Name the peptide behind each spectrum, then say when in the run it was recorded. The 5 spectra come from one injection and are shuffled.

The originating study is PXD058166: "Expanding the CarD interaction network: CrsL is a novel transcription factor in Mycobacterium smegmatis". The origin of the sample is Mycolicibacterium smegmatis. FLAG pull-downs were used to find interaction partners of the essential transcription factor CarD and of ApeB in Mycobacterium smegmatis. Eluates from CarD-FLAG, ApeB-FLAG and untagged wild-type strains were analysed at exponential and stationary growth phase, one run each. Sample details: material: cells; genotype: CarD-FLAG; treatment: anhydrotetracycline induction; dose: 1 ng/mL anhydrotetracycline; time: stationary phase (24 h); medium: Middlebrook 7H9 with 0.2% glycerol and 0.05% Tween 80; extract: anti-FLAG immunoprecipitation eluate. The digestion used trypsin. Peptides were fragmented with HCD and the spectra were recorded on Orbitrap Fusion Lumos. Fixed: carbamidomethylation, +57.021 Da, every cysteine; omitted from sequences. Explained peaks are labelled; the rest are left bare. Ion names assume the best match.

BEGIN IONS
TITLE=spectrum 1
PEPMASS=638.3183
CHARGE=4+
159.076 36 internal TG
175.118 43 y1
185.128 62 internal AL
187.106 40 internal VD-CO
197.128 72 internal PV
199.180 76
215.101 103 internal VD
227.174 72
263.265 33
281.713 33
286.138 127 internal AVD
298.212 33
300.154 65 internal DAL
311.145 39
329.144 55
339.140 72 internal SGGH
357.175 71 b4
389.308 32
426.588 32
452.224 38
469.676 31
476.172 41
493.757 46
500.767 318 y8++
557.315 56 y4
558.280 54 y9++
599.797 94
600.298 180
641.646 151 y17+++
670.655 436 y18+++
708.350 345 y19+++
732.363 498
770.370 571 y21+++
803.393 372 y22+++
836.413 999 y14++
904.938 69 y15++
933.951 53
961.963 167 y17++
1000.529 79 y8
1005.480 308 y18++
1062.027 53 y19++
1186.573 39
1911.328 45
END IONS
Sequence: AAVDALSGGHPVTCVDTGREPVWR (99%)
Eluted at 35.4 min

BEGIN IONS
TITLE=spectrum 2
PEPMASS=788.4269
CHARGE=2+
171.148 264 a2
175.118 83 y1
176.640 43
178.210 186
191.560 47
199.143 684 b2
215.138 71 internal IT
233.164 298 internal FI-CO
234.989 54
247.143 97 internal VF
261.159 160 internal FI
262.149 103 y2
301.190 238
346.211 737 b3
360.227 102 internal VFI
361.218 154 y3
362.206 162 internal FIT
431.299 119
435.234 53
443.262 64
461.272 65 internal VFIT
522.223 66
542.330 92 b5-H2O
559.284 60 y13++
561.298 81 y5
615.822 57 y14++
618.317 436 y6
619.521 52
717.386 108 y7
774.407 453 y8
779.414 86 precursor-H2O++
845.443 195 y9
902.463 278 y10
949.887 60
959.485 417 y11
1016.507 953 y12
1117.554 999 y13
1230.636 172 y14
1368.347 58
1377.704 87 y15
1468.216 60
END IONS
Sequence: VVFITGGGAGVGAEVSR (99%)
Eluted at 40.3 min

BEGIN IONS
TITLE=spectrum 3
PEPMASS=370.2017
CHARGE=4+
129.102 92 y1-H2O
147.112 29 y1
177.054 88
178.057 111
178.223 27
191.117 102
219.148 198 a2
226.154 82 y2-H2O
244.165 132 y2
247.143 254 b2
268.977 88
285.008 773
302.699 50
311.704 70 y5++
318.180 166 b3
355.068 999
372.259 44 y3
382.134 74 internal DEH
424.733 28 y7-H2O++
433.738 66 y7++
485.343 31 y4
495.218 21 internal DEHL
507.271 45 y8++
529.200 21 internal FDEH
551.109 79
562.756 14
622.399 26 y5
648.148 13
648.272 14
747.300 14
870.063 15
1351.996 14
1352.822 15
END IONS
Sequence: VFAFFDEHLKPK (99%)
Eluted at 37.9 min

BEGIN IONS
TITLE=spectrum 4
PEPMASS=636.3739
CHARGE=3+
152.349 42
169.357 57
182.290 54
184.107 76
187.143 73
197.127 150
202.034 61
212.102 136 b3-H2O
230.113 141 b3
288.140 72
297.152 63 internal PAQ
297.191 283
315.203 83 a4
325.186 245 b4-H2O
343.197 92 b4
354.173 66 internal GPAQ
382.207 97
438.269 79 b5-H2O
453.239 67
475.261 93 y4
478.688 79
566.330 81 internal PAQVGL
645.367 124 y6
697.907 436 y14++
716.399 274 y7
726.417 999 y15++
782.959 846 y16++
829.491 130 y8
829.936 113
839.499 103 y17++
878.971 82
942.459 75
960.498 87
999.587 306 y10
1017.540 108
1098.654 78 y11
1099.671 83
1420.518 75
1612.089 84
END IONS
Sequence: AGTIIGPAQVGLLAAVGRDK (99%)
Eluted at 50.8 min

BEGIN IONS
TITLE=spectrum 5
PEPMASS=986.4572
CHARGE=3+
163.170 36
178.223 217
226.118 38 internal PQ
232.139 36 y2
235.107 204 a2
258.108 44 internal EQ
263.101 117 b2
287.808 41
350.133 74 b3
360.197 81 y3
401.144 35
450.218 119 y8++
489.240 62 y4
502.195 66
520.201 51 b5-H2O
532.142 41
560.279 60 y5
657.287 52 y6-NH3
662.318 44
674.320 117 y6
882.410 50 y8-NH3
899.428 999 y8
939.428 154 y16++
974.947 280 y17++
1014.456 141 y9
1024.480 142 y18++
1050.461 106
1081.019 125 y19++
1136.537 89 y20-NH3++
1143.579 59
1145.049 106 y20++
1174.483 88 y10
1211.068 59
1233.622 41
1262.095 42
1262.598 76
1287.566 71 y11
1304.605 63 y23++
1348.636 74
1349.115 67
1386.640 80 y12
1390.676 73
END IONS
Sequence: DFSSTMQLVAGRYDVLCDPQNAEQGR (99%)
Eluted at 61.2 min